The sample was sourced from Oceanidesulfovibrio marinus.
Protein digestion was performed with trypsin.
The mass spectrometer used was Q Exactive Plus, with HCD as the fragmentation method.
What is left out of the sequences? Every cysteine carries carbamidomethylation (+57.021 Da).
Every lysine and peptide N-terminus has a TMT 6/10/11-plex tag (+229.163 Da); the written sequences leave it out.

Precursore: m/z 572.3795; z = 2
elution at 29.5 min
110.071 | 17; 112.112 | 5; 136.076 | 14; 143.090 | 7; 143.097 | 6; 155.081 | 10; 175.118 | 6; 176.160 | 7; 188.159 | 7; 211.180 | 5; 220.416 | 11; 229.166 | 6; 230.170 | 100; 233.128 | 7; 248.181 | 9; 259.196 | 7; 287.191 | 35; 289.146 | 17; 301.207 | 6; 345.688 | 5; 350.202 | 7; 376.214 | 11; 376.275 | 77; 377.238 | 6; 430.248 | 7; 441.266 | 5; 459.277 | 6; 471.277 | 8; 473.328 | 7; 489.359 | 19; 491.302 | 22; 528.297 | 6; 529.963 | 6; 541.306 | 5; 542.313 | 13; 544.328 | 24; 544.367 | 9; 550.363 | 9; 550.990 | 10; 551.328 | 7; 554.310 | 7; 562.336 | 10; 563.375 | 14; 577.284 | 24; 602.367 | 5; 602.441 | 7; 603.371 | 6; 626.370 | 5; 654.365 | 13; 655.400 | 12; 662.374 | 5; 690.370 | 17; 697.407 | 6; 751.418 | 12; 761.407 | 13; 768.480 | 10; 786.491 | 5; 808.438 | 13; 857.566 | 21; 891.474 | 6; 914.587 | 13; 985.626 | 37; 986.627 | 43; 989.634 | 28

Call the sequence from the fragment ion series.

Charge 2+ and m/z 572.3795 put the neutral mass of the precursor at 1142.744 Da.

From the C-terminus, the y series, with water plus one proton (19.018) as its origin:
y1 376.275: +357.257 = K(+229.16)
y2 489.359: +113.084 = L/I
y3 602.441: +113.082 = L/I
y 857.566: +255.125 = residues left unassigned
From the last y ion up to MH+: 286.19 = G with the terminal +229.16

From the N-terminus, the b series, with one proton (1.007) as its origin:
b1 287.191: +286.184 = G with the terminal +229.16
b3 441.266: +154.075 = possibly G + P (order not shown)
b4 542.313: +101.047 = T
b5 655.400: +113.087 = L/I
b6 768.480: +113.080 = L/I
Subtract the last b ion from the whole peptide (MH+, less water): 357.26 = K(+229.16)

These steps get as far as G[154.075 Da]TLLK, leaving the gaps open. Any L could be I.

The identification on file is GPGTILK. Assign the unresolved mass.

154.075: PG, 154.074 by calculation
Its calculated mass is 1142.743 Da, and the precursor gives 1142.744.

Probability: 0.95
Explained peaks: 376.275 -> y1 +K; 489.359 -> y2 +L; 602.441 -> y3 +I; 857.566 -> y6 +PGT; 287.191 -> b1 +G; 441.266 -> b3 +PG; 542.313 -> b4 +T; 655.400 -> b5 +I; 768.480 -> b6 +L; 259.196 -> a1; 563.375 -> prec-H2O++; 230.170 -> whole tag